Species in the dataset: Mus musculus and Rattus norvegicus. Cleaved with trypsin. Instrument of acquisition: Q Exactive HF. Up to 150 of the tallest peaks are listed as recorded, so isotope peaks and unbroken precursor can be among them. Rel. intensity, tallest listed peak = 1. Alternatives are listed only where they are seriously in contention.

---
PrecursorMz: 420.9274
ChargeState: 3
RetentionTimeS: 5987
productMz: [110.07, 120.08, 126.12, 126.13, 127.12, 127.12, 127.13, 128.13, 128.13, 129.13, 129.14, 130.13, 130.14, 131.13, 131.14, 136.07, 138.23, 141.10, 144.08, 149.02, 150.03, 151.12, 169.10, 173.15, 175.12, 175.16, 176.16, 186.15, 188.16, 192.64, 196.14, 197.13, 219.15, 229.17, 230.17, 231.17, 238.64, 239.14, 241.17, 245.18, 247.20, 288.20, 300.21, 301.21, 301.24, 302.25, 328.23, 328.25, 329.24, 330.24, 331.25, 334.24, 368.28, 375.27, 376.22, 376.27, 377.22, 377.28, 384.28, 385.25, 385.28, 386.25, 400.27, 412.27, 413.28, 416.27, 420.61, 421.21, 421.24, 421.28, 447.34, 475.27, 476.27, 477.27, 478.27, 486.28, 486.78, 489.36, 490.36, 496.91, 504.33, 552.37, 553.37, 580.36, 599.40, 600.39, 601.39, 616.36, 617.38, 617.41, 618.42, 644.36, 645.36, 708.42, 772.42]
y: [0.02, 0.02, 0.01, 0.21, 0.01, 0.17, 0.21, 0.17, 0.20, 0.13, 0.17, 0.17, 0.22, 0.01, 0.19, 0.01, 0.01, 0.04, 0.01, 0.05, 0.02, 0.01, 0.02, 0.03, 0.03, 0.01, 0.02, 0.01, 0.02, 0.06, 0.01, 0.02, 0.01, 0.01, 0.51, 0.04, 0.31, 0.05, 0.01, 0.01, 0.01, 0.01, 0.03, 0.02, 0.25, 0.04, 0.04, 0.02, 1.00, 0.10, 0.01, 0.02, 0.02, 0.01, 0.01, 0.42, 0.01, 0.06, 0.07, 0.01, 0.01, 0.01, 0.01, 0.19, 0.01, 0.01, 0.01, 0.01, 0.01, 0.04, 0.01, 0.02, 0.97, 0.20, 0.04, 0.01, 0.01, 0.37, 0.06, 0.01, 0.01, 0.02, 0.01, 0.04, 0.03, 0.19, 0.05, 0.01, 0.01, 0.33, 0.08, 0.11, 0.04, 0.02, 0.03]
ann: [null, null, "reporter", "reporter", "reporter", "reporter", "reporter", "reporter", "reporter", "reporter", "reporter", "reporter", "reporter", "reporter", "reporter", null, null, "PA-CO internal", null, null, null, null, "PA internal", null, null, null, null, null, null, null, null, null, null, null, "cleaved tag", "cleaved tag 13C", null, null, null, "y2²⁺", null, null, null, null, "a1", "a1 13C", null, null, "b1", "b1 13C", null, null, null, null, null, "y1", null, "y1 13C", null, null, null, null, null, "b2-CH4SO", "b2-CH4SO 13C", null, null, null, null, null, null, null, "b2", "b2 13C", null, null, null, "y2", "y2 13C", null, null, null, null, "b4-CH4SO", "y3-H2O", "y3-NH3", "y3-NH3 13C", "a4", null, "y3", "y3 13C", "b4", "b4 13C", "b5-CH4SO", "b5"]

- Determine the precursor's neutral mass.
  It comes to 1259.760 Da, via (m/z − 1.00728) × 3.

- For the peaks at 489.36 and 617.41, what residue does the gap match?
  Observed difference: 128.05. Matching residue: glutamine (Q). Residue mass: 128.06.

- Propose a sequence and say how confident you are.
  (+229.16)-VM(+15.99)PAQLK(+229.16)
Confidence: very strong

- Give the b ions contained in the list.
  b1, b2, b4 and b5.

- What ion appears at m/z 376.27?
  Peak m/z 376.27 -> y1: the last residue (K), charge 1+.

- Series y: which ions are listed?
  y1, y2 and y3.

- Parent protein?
  26S proteasome non-ATPase regulatory subunit 1 (Psmd1, Q3TXS7, Mus musculus), residues 884 to 890; number of other genes with the same peptide: 2.